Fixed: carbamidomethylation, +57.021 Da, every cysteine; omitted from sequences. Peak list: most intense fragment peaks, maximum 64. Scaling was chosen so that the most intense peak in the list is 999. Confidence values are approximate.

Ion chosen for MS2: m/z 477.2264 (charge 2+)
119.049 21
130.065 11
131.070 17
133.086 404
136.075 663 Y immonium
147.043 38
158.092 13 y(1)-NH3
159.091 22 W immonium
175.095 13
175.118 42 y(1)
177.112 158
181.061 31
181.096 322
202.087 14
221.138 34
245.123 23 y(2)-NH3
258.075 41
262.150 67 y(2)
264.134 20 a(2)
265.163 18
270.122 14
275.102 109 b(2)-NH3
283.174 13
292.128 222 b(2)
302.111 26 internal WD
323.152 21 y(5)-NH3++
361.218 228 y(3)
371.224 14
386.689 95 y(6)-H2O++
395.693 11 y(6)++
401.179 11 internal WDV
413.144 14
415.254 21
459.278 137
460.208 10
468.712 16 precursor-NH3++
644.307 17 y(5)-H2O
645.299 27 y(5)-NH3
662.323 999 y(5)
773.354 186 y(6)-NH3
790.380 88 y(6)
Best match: YQWDVSR, probability 99%
Formula: C43H60N12O13
Share of listed intensity explained: 68%
Backbone bonds with an ion: 5 of 6
Protein match: Protein LYRIC (MTDH, Q86UE4)
Residues: 364-370
Observed mass: 952.438 Da
Order taken from the database: W3-D4

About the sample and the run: Species of origin: Homo sapiens. Fragmentation type: HCD.